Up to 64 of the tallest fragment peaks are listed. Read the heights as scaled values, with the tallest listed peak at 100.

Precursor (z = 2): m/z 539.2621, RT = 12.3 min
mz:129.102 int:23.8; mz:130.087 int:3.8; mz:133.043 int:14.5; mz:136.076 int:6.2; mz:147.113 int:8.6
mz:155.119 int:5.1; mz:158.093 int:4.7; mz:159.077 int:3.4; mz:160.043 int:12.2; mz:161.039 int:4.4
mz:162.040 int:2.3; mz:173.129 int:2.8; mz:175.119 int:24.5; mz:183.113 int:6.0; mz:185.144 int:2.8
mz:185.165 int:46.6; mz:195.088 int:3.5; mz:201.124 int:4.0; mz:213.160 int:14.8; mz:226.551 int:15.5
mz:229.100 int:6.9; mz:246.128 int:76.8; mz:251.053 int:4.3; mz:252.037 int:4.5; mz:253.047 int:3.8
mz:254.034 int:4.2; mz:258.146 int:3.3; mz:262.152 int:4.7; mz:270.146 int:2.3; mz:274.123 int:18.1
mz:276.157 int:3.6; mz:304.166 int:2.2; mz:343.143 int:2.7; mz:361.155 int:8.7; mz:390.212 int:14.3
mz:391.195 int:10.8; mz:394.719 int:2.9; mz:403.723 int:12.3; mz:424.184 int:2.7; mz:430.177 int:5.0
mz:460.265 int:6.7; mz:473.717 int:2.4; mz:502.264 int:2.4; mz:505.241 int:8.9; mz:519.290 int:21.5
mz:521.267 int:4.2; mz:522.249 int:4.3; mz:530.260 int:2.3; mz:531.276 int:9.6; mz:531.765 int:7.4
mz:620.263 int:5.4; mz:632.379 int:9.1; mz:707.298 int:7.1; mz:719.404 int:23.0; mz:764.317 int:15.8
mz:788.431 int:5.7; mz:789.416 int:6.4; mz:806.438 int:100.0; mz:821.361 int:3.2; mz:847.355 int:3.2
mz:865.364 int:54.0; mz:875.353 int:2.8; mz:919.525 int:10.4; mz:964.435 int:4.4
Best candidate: LVTGSDDGSAR
Confidence: 0.99
Runners-up: -
Modified residues: none; Theoretical neutral mass: 1076.5098 Da; Backbone bonds with an ion: 8 of 10; Neutral mass: 1076.510 Da
Peak identities: 175.119 (y1+), 390.212 (y4+), 505.241 (y5+), 620.263 (y6+), 707.298 (y7+), 764.317 (y8+), 865.364 (y9+), 964.435 (y10+), 213.160 (b2+), 158.093 (y1-NH3+), 847.355 (y9-H2O+), 424.184 (y9-H2O++), 473.717 (y10-H2O++), 185.165 (a2+), 530.260 (prec-H2O++), 258.146 (internal VTG)

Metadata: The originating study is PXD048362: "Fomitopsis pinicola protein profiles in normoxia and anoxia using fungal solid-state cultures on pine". Source organism: Fomitopsis pinicola. Proteins were digested with trypsin. Acquisition was done on Orbitrap Exploris 480.